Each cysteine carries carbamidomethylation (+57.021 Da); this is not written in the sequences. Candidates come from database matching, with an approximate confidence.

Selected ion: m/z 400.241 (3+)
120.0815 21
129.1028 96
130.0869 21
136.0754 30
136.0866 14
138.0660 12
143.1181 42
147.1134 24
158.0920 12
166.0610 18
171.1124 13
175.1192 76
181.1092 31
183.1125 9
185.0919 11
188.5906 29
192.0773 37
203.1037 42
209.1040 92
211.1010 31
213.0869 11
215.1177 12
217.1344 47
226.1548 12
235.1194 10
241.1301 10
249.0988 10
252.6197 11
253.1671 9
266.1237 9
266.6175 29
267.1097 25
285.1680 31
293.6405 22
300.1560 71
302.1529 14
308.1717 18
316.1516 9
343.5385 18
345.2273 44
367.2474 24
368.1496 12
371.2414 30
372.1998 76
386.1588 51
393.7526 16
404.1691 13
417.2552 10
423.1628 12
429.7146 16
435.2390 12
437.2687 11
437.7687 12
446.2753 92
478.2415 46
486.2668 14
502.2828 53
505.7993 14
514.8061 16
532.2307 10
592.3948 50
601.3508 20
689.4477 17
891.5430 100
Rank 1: VAHPIRPKPPS
Confidence: tentative, 50%
Explained peaks: 891.5430 y8, 446.2753 y8++, 300.1560 y3, 592.3948 int(PIRPK), 143.1181 a2, 203.1037 y2, 367.2474 int(PIR), 308.1717 b3, 343.5385 y9+++, 689.4477 int(PIRPKP), 514.8061 y9++, 505.7993 y9-H2O++, 171.1124 b2, 437.7687 y8-NH3++, 185.0919 y2-H2O, 437.2687 y8-H2O++

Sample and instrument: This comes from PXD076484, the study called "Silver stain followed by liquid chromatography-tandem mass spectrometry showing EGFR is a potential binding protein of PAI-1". Sample from Homo sapiens. Conditions of this sample: strain: Panc-1; material: pancreatic ductal adenocarcinoma cells; treatment: pull-down with bait Flag-PAI-1; extract: anti-Flag immunoprecipitate. The peptides result from digestion with trypsin. Instrument: Q Exactive Plus, HCD.